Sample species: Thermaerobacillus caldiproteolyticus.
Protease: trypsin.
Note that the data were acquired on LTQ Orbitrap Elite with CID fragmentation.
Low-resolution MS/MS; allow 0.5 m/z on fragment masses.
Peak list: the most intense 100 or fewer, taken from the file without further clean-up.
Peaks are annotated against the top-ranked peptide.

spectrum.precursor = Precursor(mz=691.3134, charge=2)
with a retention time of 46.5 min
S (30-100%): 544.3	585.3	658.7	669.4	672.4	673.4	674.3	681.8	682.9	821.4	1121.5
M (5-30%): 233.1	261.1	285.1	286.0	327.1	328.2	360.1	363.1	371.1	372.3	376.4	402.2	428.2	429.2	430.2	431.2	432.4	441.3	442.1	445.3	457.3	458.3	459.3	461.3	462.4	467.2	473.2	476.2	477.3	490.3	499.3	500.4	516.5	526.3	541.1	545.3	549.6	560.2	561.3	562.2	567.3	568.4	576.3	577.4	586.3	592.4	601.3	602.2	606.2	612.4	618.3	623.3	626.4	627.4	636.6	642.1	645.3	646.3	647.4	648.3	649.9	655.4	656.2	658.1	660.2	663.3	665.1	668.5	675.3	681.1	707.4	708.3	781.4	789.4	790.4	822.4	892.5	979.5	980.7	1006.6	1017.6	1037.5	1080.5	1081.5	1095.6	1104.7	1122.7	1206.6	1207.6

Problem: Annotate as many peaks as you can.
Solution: y3 = 360.1 | y4 = 461.3 | y5 = 592.4 | y6 = 707.4 | y7 = 821.4 | y8 = 892.5 | y9 = 1006.6 | y10 = 1121.5 | b2 = 261.1 | b3 = 376.4 | b4 = 490.3 | b5 = 561.3 | b7 = 790.4 | b4-NH3 = 473.2 | b5-NH3 = 544.3 | a2 = 233.1 | parent-H2O++ = 681.8 | b5-NH3 isotope = 545.3 | y6 isotope = 708.3 | y7 isotope = 822.4 | y10 isotope = 1122.7

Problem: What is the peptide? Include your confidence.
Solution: FIDNANDMTNAR
Certainty: secure, 99%
Next best: none

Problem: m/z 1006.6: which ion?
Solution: m/z 1006.6 is y9: the last 9 residues (NANDMTNAR), charge 1+.

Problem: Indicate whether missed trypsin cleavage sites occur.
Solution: Zero.

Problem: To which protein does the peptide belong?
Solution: Ribonucleoside-diphosphate reductase alpha chain (HNR31_000197, A0A7W0BXC8), residues 194 to 205.

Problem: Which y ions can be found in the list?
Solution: y3, y4, y5, y6, y7, y8, y9 and y10.